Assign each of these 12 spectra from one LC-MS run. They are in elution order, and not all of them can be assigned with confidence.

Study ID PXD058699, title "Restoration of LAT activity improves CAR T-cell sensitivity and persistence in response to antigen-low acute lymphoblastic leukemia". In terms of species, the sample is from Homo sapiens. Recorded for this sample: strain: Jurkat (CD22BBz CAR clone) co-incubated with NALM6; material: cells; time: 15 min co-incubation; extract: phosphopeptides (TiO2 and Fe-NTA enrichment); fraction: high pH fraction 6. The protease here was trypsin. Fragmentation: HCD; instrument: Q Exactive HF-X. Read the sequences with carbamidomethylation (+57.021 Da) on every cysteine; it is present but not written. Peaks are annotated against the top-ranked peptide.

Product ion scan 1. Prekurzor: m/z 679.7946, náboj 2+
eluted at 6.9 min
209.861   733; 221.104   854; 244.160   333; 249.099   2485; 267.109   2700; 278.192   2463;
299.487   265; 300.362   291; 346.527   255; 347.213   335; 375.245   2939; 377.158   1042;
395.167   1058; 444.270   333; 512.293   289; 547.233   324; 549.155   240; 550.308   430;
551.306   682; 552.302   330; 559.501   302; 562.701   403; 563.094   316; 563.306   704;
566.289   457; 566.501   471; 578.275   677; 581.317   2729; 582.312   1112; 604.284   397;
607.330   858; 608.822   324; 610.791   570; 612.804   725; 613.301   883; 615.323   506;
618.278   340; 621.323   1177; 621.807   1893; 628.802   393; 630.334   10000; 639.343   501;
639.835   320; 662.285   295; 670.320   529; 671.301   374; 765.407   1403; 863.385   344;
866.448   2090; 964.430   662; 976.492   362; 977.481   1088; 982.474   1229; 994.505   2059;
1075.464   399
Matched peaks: y2 +PR(+6) = 278.19, y3 +P = 375.25, y8 = 964.43, b2 +EH = 267.11, b3 +Q = 395.17, y4-H3PO4 = 444.27, y5-H3PO4 = 607.33, y7-H3PO4 = 765.41, y8-H3PO4 = 866.45, y9-H3PO4 = 994.51, y9-NH3 = 1075.46, y10-H3PO4++ = 566.29, b2-H2O = 249.10, b3-H2O = 377.16
Assignment: EHQTSAYS(ph)PPR(+6)
Posterior probability: 98%
Next best: -
Precursor mass error: -0.9 ppm; Share of listed intensity explained: 38%; Backbone bonds with an ion: 4 of 10; Neutral mass: 1357.575 Da

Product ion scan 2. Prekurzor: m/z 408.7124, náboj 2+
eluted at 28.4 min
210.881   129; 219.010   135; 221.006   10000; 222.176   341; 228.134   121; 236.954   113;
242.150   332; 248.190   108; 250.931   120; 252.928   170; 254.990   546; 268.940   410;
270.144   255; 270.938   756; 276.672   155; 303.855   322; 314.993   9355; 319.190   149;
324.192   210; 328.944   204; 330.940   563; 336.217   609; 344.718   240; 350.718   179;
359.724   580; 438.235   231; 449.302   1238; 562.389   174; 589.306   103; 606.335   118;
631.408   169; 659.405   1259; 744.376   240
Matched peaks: y2 +AK(+4) = 222.18, y3 +N = 336.22, y4 +L = 449.30, y5 +L = 562.39, y3-NH3 = 319.19, y6-H2O = 631.41, b3-H3PO4 = 270.14, precursor-H3PO4++ = 359.72
Assignment: S(ph)SLLNAK(+4)
Posterior probability: 45%
Next best: S(ph)SILNAK(+4) (25%); SS(ph)ILNAK(+4) (15%)
Neutral mass: 815.410 Da

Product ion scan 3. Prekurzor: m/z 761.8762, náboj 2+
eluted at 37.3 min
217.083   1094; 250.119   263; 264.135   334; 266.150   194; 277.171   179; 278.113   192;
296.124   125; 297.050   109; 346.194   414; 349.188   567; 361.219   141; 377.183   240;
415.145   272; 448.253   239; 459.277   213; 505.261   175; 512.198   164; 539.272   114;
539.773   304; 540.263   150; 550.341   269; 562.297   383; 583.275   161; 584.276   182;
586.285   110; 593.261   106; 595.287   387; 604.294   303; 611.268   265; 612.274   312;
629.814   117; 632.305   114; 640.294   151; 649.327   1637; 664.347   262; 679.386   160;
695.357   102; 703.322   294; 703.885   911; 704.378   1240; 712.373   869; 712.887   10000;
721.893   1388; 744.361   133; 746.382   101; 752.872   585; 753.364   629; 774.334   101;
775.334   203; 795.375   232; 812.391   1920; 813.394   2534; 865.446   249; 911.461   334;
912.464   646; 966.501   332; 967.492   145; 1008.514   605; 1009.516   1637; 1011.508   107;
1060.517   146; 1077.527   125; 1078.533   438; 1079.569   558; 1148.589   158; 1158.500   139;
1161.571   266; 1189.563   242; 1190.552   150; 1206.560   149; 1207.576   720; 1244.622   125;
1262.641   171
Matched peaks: y5 = 550.34, y6 +E = 679.39, y8 +GE = 865.45, y9 +T = 966.50, y10 +L = 1079.57, b2 +R(+6)N = 277.17, b10 = 1158.50, y11-H3PO4 = 1148.59, y12-H3PO4 = 1262.64, b3-H3PO4 = 346.19, b4-H3PO4 = 459.28, b5-H2O = 640.29, b7-H3PO4 = 746.38, b10-H3PO4 = 1060.52, b12-H3PO4 = 1244.62, precursor-H3PO4++ = 712.89, precursor-H2O++ = 752.87, precursor-NH3++ = 753.36
Assignment: R(+6)NS(ph)LTGEEGQLAR(+6)
Posterior probability: 98%
Next best: -
Precursor mass error: +2.6 ppm; Share of listed intensity explained: 37%; Backbone bonds with an ion: 7 of 12; Neutral mass: 1521.738 Da

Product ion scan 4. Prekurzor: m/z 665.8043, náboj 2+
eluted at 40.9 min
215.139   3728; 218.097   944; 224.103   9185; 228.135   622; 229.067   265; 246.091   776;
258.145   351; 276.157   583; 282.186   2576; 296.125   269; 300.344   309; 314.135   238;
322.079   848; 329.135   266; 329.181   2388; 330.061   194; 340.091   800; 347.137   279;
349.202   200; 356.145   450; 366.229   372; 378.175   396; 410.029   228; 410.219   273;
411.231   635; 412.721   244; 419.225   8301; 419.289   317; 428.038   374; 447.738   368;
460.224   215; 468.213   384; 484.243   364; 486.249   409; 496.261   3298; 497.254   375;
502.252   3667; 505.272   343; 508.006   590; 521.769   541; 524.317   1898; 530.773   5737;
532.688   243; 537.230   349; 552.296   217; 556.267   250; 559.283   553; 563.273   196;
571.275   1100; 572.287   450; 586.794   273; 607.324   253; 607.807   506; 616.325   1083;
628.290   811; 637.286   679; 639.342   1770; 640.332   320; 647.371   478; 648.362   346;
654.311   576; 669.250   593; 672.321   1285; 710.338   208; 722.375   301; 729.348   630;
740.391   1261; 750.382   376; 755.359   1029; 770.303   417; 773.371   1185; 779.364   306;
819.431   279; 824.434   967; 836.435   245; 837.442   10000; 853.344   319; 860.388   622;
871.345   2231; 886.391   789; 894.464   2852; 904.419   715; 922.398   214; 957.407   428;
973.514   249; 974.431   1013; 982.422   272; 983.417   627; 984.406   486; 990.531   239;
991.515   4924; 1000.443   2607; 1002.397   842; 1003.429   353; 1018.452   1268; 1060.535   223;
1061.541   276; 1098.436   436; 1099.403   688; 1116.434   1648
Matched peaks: y2 +TR(+6) = 282.19, y3 +E = 411.23, y4 +L = 524.32, y5 +D = 639.34, y6 +T = 740.39, y7 +P = 837.44, y7++ = 419.23, y8 +G = 894.46, y8++ = 447.74, y9 +P = 991.52, y9++ = 496.26, b3 +ATS(ph) = 340.09, y6-H2O = 722.38, y7-H2O = 819.43, y7-H2O++ = 410.22, y9-H2O = 973.51, y10-H3PO4 = 1060.54, y10-H3PO4++ = 530.77, b3-H2O = 322.08, internal PTD-H2O = 296.13, internal PTD = 314.14, internal PGPTD = 468.21, internal PTDLE = 556.27, y10-H3PO4 isotope = 1061.54
Assignment: ATS(ph)PGPTDLETR(+6)
Posterior probability: 98%
Next best: -
Precursor mass error: +2.4 ppm; Share of listed intensity explained: 44%; Backbone bonds with an ion: 8 of 11; Neutral mass: 1329.594 Da

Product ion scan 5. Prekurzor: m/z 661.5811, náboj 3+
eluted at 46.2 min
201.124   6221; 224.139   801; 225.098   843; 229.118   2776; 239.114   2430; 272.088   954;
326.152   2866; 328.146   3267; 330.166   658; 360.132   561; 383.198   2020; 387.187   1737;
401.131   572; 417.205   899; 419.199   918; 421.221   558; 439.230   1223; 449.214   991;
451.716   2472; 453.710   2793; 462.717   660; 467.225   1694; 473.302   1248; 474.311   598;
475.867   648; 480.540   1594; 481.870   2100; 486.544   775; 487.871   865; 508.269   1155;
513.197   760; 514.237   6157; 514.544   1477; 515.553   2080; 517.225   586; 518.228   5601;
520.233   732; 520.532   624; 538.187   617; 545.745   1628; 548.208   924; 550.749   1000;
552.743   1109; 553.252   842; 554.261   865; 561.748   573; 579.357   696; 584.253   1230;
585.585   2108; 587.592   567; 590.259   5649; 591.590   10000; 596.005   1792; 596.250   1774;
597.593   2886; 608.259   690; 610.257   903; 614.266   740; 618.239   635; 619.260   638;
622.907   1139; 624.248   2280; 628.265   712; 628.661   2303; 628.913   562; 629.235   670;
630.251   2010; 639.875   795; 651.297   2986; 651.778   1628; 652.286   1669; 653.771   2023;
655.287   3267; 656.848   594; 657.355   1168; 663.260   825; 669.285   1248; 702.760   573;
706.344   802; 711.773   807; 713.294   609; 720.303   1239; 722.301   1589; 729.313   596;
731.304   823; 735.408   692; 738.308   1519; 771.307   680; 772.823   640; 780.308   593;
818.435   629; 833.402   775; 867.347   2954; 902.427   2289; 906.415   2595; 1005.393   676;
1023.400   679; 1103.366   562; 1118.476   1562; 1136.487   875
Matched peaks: y3 +SDR(+6) = 383.20, y4 +M = 514.24, y5 +H = 651.30, y5++ = 326.15, b2 +DL = 229.12, b3 +T = 330.17, b4 +H = 467.23, b5 +S = 554.26, b6 +D = 669.29, y7-H3PO4 = 833.40, y7-H3PO4++ = 417.21, b4-H2O = 449.21, b7-H2O = 738.31, b8-H2O = 867.35, a2 = 201.12, a4 = 439.23
Assignment: DLTHSDSES(ph)S(ph)LHMSDR(+6)
Posterior probability: 70%
Next best: DLTHSDS(ph)ESS(ph)LHMSDR(+6) (25%)
The site of the modification is ambiguous.
Neutral mass: 1981.721 Da

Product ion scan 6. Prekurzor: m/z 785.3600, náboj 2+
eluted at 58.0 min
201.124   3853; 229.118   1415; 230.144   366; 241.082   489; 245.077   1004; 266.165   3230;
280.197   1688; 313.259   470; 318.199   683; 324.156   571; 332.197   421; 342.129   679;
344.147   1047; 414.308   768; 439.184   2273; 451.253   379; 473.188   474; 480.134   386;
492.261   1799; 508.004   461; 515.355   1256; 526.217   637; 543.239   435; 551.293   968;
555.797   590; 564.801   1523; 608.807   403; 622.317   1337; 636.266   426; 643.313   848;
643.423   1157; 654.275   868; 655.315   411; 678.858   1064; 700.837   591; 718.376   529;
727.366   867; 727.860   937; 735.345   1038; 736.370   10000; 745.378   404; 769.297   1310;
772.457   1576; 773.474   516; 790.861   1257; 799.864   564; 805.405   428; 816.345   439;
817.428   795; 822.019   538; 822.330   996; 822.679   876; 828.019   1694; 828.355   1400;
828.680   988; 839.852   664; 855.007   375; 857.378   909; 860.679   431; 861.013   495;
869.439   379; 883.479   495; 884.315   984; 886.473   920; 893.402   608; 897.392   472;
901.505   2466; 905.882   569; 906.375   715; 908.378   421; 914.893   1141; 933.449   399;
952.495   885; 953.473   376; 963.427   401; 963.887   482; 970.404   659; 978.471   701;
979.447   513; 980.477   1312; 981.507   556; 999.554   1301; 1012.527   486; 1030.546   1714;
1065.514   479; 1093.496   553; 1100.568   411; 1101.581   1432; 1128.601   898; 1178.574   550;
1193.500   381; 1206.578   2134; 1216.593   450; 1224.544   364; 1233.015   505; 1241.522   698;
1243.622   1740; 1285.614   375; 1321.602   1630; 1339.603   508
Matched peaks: y2 +DK(+4) = 266.17, y4 +PE = 492.26, b2 +DL = 229.12, b3 +D = 344.15, b4 +E = 473.19, y7-H3PO4 = 886.47, y8-H3PO4 = 999.55, y9-H3PO4 = 1128.60, y9-H3PO4++ = 564.80, y10-H3PO4 = 1243.62, y10-H3PO4++ = 622.32, y11-H3PO4++ = 678.86, b8-H3PO4 = 980.48, b10-H3PO4 = 1206.58, b11-H3PO4 = 1321.60, a2 = 201.12, precursor-H3PO4++ = 736.37, internal PED = 342.13
Assignment: DLDELS(ph)R(+6)YPEDK(+4)
Posterior probability: 99%
Next best: -
Precursor mass error: +3.2 ppm; Share of listed intensity explained: 37%; Backbone bonds with an ion: 5 of 11; Neutral mass: 1568.705 Da

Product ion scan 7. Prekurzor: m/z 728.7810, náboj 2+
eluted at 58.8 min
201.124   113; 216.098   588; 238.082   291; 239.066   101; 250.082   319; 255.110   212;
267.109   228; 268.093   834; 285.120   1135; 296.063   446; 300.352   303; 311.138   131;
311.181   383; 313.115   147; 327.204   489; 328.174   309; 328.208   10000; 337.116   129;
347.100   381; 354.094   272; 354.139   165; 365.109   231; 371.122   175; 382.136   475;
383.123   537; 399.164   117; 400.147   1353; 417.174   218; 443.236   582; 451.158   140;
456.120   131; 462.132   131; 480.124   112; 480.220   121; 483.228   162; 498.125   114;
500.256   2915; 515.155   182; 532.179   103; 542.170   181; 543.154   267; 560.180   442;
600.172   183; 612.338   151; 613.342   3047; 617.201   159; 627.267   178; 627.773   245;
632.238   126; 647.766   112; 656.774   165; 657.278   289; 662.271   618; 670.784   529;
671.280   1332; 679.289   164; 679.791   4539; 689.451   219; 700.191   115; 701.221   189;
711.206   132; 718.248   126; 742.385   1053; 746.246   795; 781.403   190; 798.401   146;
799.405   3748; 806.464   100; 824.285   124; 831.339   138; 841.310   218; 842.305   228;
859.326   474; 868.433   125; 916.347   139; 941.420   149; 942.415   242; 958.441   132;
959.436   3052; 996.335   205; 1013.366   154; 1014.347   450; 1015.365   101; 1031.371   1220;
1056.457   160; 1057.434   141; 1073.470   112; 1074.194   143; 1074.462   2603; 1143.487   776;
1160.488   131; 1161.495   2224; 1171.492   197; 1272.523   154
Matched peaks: y2 +FR(+6) = 328.21, y3 +D = 443.24, y4 +G = 500.26, y5 +L = 613.34, y6 +E = 742.39, y7 +G = 799.41, y8 +C = 959.44, y8++ = 480.22, y9 +D = 1074.46, y10 +S = 1161.50, b2 +S(ph)Q = 296.06, b4 +SD = 498.13, y2-NH3 = 311.18, y4-NH3 = 483.23, y8-H2O = 941.42, y8-NH3 = 942.42, y9-H2O = 1056.46, y9-NH3 = 1057.43, y10-H2O = 1143.49, y11-NH3 = 1272.52, b3-H3PO4 = 285.12, b4-H3PO4 = 400.15, b5-H3PO4 = 560.18, b6-H3PO4 = 617.20, b7-H3PO4 = 746.25, b8-H3PO4 = 859.33, b9-H3PO4 = 916.35, b10-H3PO4 = 1031.37, precursor-H3PO4++ = 679.79, internal QS = 216.10, internal CGE = 347.10, internal DCGE = 462.13
Assignment: S(ph)QSDCGELGDFR(+6)
Posterior probability: 95%
Next best: -
Precursor mass error: +2.8 ppm; Share of listed intensity explained: 75%; Backbone bonds with an ion: 9 of 11; Neutral mass: 1455.547 Da

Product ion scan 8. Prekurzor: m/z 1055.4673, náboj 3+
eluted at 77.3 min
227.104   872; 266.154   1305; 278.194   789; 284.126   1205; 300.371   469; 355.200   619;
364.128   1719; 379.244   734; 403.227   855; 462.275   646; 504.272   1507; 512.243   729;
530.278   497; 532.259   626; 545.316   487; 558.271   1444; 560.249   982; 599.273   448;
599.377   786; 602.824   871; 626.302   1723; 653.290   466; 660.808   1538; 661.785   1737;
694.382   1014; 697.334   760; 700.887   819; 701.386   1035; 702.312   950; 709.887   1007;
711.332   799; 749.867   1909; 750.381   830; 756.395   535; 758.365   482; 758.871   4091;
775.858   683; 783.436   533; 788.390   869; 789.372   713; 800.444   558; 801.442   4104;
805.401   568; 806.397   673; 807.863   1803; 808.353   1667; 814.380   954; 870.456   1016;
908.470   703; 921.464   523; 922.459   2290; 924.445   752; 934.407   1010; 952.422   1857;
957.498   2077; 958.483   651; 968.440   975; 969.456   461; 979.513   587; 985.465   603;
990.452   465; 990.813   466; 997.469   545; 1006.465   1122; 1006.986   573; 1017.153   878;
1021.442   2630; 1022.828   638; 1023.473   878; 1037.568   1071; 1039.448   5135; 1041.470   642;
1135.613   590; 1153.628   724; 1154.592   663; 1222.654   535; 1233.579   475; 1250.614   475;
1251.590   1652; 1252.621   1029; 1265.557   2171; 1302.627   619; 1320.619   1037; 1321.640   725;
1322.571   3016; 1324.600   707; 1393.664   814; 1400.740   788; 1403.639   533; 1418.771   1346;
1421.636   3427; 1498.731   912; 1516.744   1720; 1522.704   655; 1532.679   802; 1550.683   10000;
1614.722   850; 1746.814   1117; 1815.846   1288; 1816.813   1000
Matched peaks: y3 +HDK(+4) = 403.23, y4 +T = 504.27, y7 +PSL = 801.44, y8 +S(ph) = 968.44, y11 +PVS = 1251.59, y11++ = 626.30, y14 +PVS(ph) = 1614.72, y14++ = 807.86, b5 = 558.27, b7 +GS = 702.31, b9 +SY = 952.42, b10 +S = 1039.45, b12 +PE = 1265.56, b13 +G = 1322.57, b13++ = 661.79, b14 +V = 1421.64, b14++ = 711.33, b15 +E = 1550.68, b17 +PV = 1746.81, y7-H2O = 783.44, y8-H3PO4 = 870.46, y9-H3PO4 = 957.50, y11-H3PO4 = 1153.63, y11-H2O = 1233.58, y12-H3PO4 = 1320.62, y12-H3PO4++ = 660.81, y14-H3PO4 = 1516.74, y14-H3PO4++ = 758.87, b9-H2O = 934.41, b10-H2O = 1021.44, b14-H2O = 1403.64, b15-H2O = 1532.68, b18-H3PO4 = 1815.85, b20-H3PO4++ = 1006.47, a5 = 530.28, internal PE = 227.10, internal PEG = 284.13, internal PVS(ph) = 364.13, internal PVS(ph)PV = 560.25
Assignment: SLGYHGSSYSPEGVEPVS(ph)PVSS(ph)PSLTHDK(+4)
Posterior probability: 98%
Next best: -
Precursor mass error: +2.4 ppm; Share of listed intensity explained: 60%; Backbone bonds with an ion: 14 of 28; Neutral mass: 3163.380 Da

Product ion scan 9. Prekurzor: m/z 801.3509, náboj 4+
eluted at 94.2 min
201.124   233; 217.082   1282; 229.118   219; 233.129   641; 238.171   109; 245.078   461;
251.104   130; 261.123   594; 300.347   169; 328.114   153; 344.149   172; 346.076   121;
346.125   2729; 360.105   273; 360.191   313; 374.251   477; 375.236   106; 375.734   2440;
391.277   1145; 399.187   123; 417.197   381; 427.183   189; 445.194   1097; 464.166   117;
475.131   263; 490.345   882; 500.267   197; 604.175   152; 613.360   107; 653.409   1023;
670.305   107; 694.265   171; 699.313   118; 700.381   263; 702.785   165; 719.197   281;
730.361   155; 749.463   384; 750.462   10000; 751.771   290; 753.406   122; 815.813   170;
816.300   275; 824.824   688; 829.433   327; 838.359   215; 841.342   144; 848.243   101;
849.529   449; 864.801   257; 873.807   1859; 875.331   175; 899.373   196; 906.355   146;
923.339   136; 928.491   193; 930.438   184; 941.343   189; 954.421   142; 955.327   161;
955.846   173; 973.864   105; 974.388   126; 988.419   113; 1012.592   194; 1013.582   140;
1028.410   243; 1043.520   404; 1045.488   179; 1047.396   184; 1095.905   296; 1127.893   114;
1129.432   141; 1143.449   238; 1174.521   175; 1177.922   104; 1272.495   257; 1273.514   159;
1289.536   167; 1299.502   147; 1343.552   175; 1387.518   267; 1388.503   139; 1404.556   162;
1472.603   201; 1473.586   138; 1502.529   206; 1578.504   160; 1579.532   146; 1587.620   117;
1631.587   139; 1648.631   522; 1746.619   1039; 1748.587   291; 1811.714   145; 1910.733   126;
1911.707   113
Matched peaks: y3 +PLR(+6) = 391.28, y4 +V = 490.35, y5 +Y = 653.41, y6 +P = 750.46, y6++ = 375.73, y7 +V = 849.53, y8 +Y = 1012.59, b2 +TD = 217.08, b3 +E = 346.13, b4 +V = 445.19, b7 +PAG = 670.31, b13 = 1343.55, b14 +E = 1472.60, b15 +D = 1587.62, b18++ +EDD = 973.86, b20++ +ED = 1095.91, y3-NH3 = 374.25, b3-H2O = 328.11, b4-H2O = 427.18, a4 = 417.20, internal EV-CO = 201.12, internal EV = 229.12, internal PY-CO = 233.13, internal DE = 245.08, internal PY = 261.12, internal DEV = 344.15, internal DED = 360.11, internal YVP = 360.19, internal DEDD = 475.13
Assignment: TDEVPAGGSR(+6)S(ph)EAEDEDDEDYVPYVPLR(+6)
Posterior probability: 55%
Next best: TDEVPAGGS(ph)R(+6)SEAEDEDDEDYVPYVPLR(+6) (40%)
The site of the modification is ambiguous.
Neutral mass: 3201.374 Da

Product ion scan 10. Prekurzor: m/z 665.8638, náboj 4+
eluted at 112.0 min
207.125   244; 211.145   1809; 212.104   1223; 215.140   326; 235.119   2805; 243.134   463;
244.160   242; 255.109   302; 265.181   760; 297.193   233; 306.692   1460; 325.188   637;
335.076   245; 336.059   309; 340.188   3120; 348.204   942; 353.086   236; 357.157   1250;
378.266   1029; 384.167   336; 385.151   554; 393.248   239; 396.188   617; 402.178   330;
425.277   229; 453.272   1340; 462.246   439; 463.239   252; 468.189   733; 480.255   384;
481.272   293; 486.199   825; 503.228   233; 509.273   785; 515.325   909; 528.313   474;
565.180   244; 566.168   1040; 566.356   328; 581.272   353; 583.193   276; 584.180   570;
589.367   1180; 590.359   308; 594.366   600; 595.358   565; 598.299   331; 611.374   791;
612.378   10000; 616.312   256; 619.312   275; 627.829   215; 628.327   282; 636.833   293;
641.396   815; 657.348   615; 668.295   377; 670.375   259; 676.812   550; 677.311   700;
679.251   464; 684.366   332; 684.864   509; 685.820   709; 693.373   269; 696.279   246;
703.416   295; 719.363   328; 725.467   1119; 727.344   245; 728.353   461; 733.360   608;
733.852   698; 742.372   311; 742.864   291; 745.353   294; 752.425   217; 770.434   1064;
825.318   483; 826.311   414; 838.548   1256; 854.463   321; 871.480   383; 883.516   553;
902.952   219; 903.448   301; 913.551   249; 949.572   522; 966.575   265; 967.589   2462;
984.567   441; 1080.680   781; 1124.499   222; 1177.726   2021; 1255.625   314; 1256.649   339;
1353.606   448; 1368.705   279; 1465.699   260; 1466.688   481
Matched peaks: y2 +NK(+4) = 265.18, y3 +I = 378.27, y4 +H = 515.33, y5 +P = 612.38, y5++ = 306.69, y6 +I = 725.47, y7 +L = 838.55, y8 +E = 967.59, y9 +I = 1080.68, y10 +P = 1177.73, y10++ = 589.37, y10+++ = 393.25, b3 +QGS(ph) = 353.09, b12++ = 685.82, y8-H2O = 949.57, b3-H3PO4 = 255.11, b3-H2O = 335.08, b3-NH3 = 336.06, b4-H3PO4 = 402.18, b5-H3PO4 = 503.23, b5-H2O = 583.19, b5-NH3 = 584.18, b6-H3PO4 = 616.31, b6-H2O = 696.28, b7-H3PO4 = 745.35, b7-H2O = 825.32, b7-NH3 = 826.31, b12-NH3 = 1353.61, b12-H3PO4++ = 636.83, b12-H2O++ = 676.81, b12-NH3++ = 677.31, b13-H2O = 1465.70, b13-NH3 = 1466.69, b13-H3PO4++ = 693.37, b13-H2O++ = 733.36, b13-NH3++ = 733.85, b16-H2O++ = 902.95, b16-NH3++ = 903.45, internal PH-CO = 207.13, internal IP = 211.15, internal PN = 212.10, internal TI = 215.14, internal PH = 235.12, internal IE = 243.13, internal PNI = 325.19, internal PIE = 340.19, internal IPH = 348.20, internal PSPN = 396.19, internal IPIE = 453.27, internal PHIN = 462.25, internal PSPNI = 509.27, internal PIELI = 566.36
Assignment: QGS(ph)FTIEK(+4)PSPNIPIELIPHINK(+4)
Posterior probability: 98%
Next best: -
Precursor mass error: +1.3 ppm; Share of listed intensity explained: 70%; Backbone bonds with an ion: 11 of 22; Neutral mass: 2659.426 Da

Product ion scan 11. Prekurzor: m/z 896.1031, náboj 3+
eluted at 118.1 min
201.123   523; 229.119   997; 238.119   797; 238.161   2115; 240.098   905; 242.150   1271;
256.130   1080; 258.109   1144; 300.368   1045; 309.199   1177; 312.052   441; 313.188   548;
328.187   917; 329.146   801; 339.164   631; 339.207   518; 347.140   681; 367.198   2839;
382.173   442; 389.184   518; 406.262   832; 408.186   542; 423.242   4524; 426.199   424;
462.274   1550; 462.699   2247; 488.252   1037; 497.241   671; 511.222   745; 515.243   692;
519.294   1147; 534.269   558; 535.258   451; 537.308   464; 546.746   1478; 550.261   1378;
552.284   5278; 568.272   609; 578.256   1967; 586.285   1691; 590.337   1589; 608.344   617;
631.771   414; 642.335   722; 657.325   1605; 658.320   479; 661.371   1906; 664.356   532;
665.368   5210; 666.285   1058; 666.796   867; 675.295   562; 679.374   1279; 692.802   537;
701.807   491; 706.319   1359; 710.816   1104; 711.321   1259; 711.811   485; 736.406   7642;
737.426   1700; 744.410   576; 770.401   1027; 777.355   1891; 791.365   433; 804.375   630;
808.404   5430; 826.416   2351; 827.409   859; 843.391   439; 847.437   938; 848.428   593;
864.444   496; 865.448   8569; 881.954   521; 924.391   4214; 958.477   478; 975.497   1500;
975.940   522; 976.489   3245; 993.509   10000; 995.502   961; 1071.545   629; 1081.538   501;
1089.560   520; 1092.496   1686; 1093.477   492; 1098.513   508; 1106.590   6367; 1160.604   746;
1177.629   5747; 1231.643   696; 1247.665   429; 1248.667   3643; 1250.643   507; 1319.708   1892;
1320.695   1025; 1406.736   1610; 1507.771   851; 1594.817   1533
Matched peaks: y2 +GR(+6) = 238.16, y3 +A = 309.20, y4 +N = 423.24, y5 +E = 552.28, y6 +L = 665.37, y7 +A = 736.41, y8 +E = 865.45, y9 +Q = 993.51, y10 +L = 1106.59, y11 +A = 1177.63, y12 +A = 1248.67, y13 +A = 1319.71, y14 +S = 1406.74, y15 +T = 1507.77, y16 +S = 1594.82, y18++ +PA = 881.95, b5 = 578.26, b7 +GA = 706.32, b8 +A = 777.36, b9 +M(ox) = 924.39, y5-H2O = 534.27, y5-NH3 = 535.26, y8-H2O = 847.44, y8-NH3 = 848.43, y9-H2O = 975.50, y9-NH3 = 976.49, y9-H2O++ = 488.25, y10-NH3 = 1089.56, y11-NH3 = 1160.60, y12-NH3 = 1231.64, b4-H3PO4 = 367.20, b6-H3PO4 = 537.31, b7-H3PO4 = 608.34, b8-H3PO4 = 679.37, b9-H3PO4 = 826.42, b12-H3PO4 = 1081.54, a5 = 550.26, internal PAS-H2O = 238.12, internal QE-H2O = 240.10, internal LQ = 242.15, internal PAS = 256.13, internal QE = 258.11, internal ALQ = 313.19, internal QEA = 329.15, internal GAAM(ox) = 347.14
Assignment: PSS(ph)LLGAAM(ox)PASTSAAALQEALENAGR(+6)
Posterior probability: 50%
Next best: PS(ph)SLLGAAM(ox)PASTSAAALQEALENAGR(+6) (45%)
The site of the modification is ambiguous.
Neutral mass: 2685.287 Da

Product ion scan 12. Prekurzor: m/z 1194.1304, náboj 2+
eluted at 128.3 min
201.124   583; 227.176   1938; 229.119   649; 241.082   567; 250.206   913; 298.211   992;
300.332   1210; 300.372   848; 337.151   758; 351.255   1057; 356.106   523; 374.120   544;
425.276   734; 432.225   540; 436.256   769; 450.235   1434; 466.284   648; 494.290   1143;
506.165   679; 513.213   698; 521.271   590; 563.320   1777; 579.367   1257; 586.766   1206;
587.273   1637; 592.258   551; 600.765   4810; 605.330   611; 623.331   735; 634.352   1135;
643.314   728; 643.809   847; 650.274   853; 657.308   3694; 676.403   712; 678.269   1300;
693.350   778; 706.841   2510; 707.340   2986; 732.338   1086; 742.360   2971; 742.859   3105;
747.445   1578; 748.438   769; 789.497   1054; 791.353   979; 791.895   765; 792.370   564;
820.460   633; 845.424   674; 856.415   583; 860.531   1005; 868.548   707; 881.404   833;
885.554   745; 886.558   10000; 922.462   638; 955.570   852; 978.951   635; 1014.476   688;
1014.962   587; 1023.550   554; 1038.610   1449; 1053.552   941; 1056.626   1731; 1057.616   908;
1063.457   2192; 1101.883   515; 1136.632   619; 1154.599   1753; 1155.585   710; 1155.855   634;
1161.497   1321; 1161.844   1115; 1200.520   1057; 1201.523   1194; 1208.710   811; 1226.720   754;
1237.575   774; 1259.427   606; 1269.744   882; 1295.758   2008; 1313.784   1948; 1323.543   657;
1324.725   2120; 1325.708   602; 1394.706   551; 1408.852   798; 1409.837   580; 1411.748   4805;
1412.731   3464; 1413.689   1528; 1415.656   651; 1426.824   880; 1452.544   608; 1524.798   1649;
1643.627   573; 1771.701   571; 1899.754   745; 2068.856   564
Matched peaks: y3 +SIK(+4) = 351.26, y4 +D = 466.28, y5 +L = 579.37, y7 +PL = 789.50, y8 +P = 886.56, y9 +S(ph) = 1053.55, y10 +T = 1154.60, y11++ +I = 634.35, y12 +G = 1324.73, y13 +S = 1411.75, y14 +I = 1524.80, b2 +LI = 227.18, b3 +A = 298.21, y8-H2O = 868.55, y9-H3PO4 = 955.57, y10-H3PO4 = 1056.63, y12-H3PO4 = 1226.72, y13-H3PO4 = 1313.78, y13-NH3 = 1394.71, y14-H3PO4 = 1426.82, b7-H2O = 732.34, b8-H2O = 845.42, internal PTLI = 425.28
Assignment: LIASS(ph)PTLISGITS(ph)PPLLDSIK(+4)
Posterior probability: 75%
Next best: LIAS(ph)SPTLISGITS(ph)PPLLDSIK(+4) (15%)
The site of the modification is ambiguous.
Neutral mass: 2386.246 Da